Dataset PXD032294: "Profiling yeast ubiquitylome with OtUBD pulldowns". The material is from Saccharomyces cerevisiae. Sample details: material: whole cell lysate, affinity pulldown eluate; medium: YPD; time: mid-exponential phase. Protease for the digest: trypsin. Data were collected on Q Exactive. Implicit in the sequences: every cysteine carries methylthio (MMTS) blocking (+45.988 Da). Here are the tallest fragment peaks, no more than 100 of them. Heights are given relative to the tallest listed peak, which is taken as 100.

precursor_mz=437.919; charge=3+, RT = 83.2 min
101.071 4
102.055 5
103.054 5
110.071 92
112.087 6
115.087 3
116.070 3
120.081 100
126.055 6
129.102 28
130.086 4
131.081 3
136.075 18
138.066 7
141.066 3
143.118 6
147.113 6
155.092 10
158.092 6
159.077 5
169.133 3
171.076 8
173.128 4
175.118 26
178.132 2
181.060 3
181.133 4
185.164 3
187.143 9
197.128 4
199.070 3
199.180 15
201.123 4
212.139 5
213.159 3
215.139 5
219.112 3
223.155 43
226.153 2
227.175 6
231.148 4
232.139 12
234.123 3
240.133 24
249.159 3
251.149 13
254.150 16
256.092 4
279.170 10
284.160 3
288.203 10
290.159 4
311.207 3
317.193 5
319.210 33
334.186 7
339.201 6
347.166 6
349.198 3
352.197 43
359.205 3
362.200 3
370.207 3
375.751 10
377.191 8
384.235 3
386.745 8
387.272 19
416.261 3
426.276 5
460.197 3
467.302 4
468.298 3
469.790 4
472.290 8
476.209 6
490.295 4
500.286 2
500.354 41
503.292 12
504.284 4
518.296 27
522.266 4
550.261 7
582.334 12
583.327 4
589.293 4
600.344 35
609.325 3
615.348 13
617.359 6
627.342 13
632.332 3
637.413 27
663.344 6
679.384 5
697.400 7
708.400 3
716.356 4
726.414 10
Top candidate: KIEFPPPSVAAR
Estimated confidence: 99%
Modified residues: none
Formula: C61H98N16O16
Share of listed intensity explained: 26%
Bond coverage: 7 of 11
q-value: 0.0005
Protein's organism: Saccharomyces cerevisiae
Neutral mass: 1310.735 Da
Residues the ladder does not order: K1-F4
Matched peaks: 102.055 is imm(E); 112.087 is imm(R-NH3); 120.081 is imm(F); 158.092 is y1-NH3; 175.118 is y1; 284.160 is PSV internal; 317.193 is y3; 416.261 is y4; 500.286 is b4-H2O; 503.292 is y5; 518.296 is b4; 582.334 is y6-H2O; 600.344 is y6; 615.348 is b5; 679.384 is y7-H2O; 697.400 is y7